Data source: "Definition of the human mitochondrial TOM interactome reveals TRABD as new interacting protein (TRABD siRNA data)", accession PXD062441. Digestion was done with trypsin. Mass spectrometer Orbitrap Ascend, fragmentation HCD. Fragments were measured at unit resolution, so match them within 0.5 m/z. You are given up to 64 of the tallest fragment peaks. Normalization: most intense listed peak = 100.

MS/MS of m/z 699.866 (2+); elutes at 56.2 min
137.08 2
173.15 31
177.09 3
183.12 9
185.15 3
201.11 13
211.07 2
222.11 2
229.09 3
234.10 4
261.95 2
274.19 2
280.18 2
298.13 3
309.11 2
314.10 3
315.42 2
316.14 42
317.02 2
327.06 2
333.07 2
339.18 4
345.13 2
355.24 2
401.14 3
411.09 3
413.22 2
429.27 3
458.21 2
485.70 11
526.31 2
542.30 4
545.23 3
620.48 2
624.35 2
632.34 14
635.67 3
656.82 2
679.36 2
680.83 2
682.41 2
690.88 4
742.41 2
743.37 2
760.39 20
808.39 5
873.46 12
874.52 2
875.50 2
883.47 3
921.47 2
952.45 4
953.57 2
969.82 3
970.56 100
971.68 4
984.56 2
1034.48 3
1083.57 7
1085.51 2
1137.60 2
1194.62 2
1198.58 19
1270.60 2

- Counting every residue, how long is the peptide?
  12 residues.

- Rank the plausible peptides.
  SIDLPIQSSLC[+57.0215]R[+10.0083] (confidence 99%)

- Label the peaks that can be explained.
  173.15 a2
183.12 b2-18
185.15 y1
201.11 b2
298.13 b3-18
316.14 b3
345.13 y2
411.09 b4-18
429.27 b4
458.21 y3
485.70 y8^2
526.31 b5
542.30 y9^2
545.23 y4
632.34 y5
690.88 p-18^2
742.41 y6-18
743.37 y6-17
760.39 y6
873.46 y7
874.52 y7+i
952.45 y8-18
970.56 y8
971.68 y8+i
1083.57 y9
1198.58 y10

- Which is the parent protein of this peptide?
  Heat shock 70 kDa protein 4L (HSPA4L, O95757), residues 579 to 590.

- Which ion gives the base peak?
  m/z 970.56 = y8; the last 8 residues (PIQSSLCR), charge 1+.

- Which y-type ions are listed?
  y1, y2, y3, y4, y5, y6, y7, y8, y9 and y10.

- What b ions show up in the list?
  b2, b3, b4 and b5.